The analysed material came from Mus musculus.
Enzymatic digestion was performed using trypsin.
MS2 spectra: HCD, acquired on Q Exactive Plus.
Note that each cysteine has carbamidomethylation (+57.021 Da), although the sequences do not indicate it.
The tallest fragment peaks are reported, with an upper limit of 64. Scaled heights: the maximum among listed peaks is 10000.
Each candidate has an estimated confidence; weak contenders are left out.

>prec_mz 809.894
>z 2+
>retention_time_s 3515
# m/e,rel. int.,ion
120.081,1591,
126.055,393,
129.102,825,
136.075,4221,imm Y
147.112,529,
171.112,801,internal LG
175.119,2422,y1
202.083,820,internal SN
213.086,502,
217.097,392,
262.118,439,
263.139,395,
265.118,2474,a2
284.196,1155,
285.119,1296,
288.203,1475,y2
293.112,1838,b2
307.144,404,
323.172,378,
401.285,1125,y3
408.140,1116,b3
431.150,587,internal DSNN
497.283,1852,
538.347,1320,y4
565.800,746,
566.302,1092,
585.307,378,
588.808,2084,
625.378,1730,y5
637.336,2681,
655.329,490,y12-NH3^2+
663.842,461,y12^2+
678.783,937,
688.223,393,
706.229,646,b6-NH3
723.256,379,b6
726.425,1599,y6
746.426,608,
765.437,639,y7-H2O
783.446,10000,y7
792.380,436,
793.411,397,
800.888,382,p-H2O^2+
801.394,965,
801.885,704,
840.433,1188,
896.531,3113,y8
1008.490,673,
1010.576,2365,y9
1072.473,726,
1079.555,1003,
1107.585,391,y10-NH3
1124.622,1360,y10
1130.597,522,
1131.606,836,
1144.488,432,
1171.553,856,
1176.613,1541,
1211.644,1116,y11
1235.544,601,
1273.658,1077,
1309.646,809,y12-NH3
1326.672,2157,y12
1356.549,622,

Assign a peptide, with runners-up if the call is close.
* YEDSNNLGTSHLLR - 99%

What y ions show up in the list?
y1, y2, y3, y4, y5, y6, y7, y8, y9, y10, y11 and y12.

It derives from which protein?
Cytochrome b-c1 complex subunit 2, mitochondrial (Uqcrc2, Q9DB77), residues 71 to 84.